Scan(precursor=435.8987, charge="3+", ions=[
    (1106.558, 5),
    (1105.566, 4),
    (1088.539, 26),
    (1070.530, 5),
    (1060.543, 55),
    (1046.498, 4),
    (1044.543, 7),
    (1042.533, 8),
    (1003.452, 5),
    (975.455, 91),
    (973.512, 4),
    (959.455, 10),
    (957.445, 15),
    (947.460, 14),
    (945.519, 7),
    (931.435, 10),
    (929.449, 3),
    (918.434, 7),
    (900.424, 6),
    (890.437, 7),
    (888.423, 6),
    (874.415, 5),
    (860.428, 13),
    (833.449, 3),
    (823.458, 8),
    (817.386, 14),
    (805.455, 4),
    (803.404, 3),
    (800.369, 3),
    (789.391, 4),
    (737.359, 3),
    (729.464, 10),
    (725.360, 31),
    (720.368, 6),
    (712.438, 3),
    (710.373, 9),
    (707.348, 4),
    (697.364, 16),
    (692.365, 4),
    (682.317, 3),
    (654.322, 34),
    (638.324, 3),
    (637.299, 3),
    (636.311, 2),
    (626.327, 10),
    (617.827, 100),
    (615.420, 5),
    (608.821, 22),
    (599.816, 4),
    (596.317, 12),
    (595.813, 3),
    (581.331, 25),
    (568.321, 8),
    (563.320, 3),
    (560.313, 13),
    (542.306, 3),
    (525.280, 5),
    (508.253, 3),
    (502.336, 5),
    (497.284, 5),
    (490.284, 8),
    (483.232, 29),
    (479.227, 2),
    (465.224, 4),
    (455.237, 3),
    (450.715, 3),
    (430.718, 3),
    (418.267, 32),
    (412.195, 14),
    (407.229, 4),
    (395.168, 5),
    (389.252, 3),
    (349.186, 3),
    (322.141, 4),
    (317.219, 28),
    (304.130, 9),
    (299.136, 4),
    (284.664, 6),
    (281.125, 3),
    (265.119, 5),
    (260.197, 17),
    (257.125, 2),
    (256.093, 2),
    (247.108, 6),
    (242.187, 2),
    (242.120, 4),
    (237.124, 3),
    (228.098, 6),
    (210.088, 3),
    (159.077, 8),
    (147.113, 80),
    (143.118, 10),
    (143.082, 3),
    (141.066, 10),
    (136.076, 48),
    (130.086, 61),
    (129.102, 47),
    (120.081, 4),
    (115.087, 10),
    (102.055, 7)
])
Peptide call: (ac)-NINANKYN(deam)AIK (leaning) or (ac)-NINAN(deam)KYNAIK (doubtful) or (ac)-N(deam)INANKYNAIK (doubtful) or (ac)-NIN(deam)ANKYNAIK (doubtful)
The peaks do not settle the modification site.
Observed mass: 1304.674 Da
Peaks accounted for, taking the likeliest candidate: {"129.10": "y1-18", "130.09": "y1-17", "136.08": "imm Y", "147.11": "y1", "242.19": "y2-18", "260.20": "y2", "349.19": "b6(2+)", "430.72": "b7(2+)", "479.23": "b8-18(2+)", "697.36": "b6", "860.43": "b7", "947.46": "a8", "957.45": "b8-18", "975.46": "b8", "1046.50": "b9"}

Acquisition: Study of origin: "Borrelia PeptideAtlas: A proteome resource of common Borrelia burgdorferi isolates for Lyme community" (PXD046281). Taxon: Borreliella burgdorferi. Experimental condition: run type: fraction series; strain: B31-5A4; extract: total proteome, high pH reversed-phase fractionation; fraction: fraction 13.